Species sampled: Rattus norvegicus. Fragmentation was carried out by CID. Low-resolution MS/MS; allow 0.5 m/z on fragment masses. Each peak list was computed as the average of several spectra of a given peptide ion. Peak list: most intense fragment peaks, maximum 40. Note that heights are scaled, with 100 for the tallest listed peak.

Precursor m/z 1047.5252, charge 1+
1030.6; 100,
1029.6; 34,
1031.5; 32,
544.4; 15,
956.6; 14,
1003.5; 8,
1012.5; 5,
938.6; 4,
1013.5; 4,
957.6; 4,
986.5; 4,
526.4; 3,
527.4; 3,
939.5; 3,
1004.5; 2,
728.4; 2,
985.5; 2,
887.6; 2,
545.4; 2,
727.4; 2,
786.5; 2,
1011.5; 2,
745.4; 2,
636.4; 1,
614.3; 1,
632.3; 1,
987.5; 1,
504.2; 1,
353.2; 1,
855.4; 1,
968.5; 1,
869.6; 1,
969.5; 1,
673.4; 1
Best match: C[Carbamidomethyl]TLEQLQR
Est. probability: 0.99
PTMs: carbamidomethylation on C1 | Calculated mass: 1046.5179 Da | Bonds covered: 1 of 7 | Residues whose order the peaks leave open: C1-E4, Q5-R8
Marked peaks: 544.4 y4; 1029.6 prec-H2O; 1030.6 prec-NH3; 545.4 y4 13C